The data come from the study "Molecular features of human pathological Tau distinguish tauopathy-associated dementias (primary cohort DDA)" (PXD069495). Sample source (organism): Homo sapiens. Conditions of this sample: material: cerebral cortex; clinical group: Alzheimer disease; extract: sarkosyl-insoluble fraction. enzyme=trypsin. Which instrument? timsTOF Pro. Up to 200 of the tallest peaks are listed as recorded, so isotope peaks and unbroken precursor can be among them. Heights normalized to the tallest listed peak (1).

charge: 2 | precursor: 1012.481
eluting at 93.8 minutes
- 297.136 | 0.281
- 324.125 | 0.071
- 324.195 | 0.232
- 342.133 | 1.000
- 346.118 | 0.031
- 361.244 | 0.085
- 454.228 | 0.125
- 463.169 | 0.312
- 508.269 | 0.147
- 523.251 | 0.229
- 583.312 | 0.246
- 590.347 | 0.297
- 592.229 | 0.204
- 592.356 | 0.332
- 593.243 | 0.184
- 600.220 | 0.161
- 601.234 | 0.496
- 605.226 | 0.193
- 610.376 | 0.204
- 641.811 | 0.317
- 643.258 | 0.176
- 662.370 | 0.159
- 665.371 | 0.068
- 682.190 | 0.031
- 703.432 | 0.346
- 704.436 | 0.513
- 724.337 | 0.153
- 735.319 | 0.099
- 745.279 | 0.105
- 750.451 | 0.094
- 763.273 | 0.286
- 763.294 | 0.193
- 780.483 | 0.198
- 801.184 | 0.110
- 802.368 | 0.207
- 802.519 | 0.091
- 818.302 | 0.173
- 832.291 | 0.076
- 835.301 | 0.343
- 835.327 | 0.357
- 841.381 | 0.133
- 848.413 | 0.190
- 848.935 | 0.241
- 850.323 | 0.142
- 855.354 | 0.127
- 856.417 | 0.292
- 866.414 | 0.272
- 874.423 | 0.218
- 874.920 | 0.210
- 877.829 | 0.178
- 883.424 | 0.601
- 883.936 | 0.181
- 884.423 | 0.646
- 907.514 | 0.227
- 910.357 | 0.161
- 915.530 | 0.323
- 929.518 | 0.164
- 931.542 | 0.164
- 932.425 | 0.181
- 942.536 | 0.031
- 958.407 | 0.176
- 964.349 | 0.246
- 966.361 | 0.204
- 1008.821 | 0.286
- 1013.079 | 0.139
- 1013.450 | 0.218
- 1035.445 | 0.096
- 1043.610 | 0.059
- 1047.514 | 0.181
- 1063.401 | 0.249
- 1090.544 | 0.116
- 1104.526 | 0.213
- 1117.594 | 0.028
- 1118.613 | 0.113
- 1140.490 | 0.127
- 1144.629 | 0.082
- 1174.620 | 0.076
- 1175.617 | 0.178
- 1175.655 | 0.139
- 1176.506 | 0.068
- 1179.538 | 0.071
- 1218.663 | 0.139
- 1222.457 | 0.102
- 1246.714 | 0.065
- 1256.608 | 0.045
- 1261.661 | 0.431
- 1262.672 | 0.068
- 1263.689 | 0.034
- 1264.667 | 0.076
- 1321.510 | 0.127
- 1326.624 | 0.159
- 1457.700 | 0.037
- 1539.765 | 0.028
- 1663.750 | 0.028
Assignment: (-17.03)-QFPEDYSDQEVLQTLTK
Certainty: near certain
Bonds covered: 10 of 16; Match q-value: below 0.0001; Species: Homo sapiens; Neutral mass: 2022.947 Da; Order not fixed by the main ion series: Q1-F2, P3-E4, D8-Q9, Q13-T14, L15-K17
Interpreted peaks: [(361.244, "y3+"), (590.347, "y5+"), (600.220, "b5+"), (703.432, "y6+"), (745.279, "b6-H2O+"), (763.294, "b6+"), (802.519, "y7+"), (850.323, "b7+"), (874.423, "y15-H2O++"), (874.920, "y15-H2O++ 13C"), (883.424, "y15++"), (931.542, "y8+"), (1174.620, "y10+"), (1222.457, "b10+"), (1261.661, "y11+"), (1262.672, "y11+ 13C"), (1321.510, "b11+"), (1539.765, "y13+")]